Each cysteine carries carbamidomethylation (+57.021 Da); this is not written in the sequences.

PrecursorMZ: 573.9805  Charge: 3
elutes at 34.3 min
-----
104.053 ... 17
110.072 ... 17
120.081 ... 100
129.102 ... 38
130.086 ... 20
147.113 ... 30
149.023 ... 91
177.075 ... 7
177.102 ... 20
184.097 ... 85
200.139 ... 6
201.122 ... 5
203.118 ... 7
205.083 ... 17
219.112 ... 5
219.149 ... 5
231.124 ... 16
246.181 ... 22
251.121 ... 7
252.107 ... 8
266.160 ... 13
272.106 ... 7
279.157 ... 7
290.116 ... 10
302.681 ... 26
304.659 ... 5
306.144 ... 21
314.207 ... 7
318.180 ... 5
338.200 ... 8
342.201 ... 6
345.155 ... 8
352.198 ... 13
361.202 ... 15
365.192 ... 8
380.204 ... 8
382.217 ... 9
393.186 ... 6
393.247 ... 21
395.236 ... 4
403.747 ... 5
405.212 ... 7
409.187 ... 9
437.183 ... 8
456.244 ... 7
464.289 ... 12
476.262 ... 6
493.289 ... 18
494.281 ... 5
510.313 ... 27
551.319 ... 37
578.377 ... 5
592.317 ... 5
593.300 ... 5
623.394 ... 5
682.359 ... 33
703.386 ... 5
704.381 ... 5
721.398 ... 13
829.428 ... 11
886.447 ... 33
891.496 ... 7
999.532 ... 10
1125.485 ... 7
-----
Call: KHNLK[Succinyl]LGFMSAFVK
Chance of being right: 0.99
Precursor error: +1.1 ppm | Cleavages seen: 12 of 13
Fragment annotation:
-----
104.053 ... 17 (imm M)
110.072 ... 17 (imm H)
120.081 ... 100 (imm F)
129.102 ... 38 (y1-18)
130.086 ... 20 (y1-17)
147.113 ... 30 (y1)
149.023 ... 91 (unassigned)
177.075 ... 7 (unassigned)
177.102 ... 20 (unassigned)
184.097 ... 85 (unassigned)
200.139 ... 6 (unassigned)
201.122 ... 5 (unassigned)
203.118 ... 7 (unassigned)
205.083 ... 17 (unassigned)
219.112 ... 5 (int. AF)
219.149 ... 5 (unassigned)
231.124 ... 16 (unassigned)
246.181 ... 22 (y2)
251.121 ... 7 (unassigned)
252.107 ... 8 (int. HN)
266.160 ... 13 (b2)
272.106 ... 7 (int. MSA-18)
279.157 ... 7 (unassigned)
290.116 ... 10 (int. MSA)
302.681 ... 26 (unassigned)
304.659 ... 5 (unassigned)
306.144 ... 21 (int. SAF)
314.207 ... 7 (int. LK[Succinyl]-28)
318.180 ... 5 (int. LGF)
338.200 ... 8 (unassigned)
342.201 ... 6 (int. LK[Succinyl])
345.155 ... 8 (unassigned)
352.198 ... 13 (b5-18^2)
361.202 ... 15 (b5^2)
365.192 ... 8 (int. HNL)
380.204 ... 8 (b3)
382.217 ... 9 (unassigned)
393.186 ... 6 (unassigned)
393.247 ... 21 (y3)
395.236 ... 4 (unassigned)
403.747 ... 5 (unassigned)
405.212 ... 7 (int. SAFV)
409.187 ... 9 (unassigned)
437.183 ... 8 (int. FMSA)
456.244 ... 7 (int. NLK[Succinyl])
464.289 ... 12 (y4)
476.262 ... 6 (b4-17)
493.289 ... 18 (b4)
494.281 ... 5 (unassigned)
510.313 ... 27 (unassigned)
551.319 ... 37 (y5)
578.377 ... 5 (unassigned)
592.317 ... 5 (unassigned)
593.300 ... 5 (int. HNLK[Succinyl])
623.394 ... 5 (unassigned)
682.359 ... 33 (y6)
703.386 ... 5 (b5-18)
704.381 ... 5 (unassigned)
721.398 ... 13 (b5)
829.428 ... 11 (y7)
886.447 ... 33 (y8)
891.496 ... 7 (b7)
999.532 ... 10 (y9)
1125.485 ... 7 (unassigned)
-----

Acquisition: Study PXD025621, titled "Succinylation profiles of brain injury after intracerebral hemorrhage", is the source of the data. Material from Mus musculus was analysed. Sample details: strain: C57BL/6; material: brain tissue; treatment: sham (saline injection); time: 3 days after surgery; extract: succinyllysine-enriched peptides. The protease used was trypsin. Spectra were acquired by HCD fragmentation; the instrument was Q Exactive HF.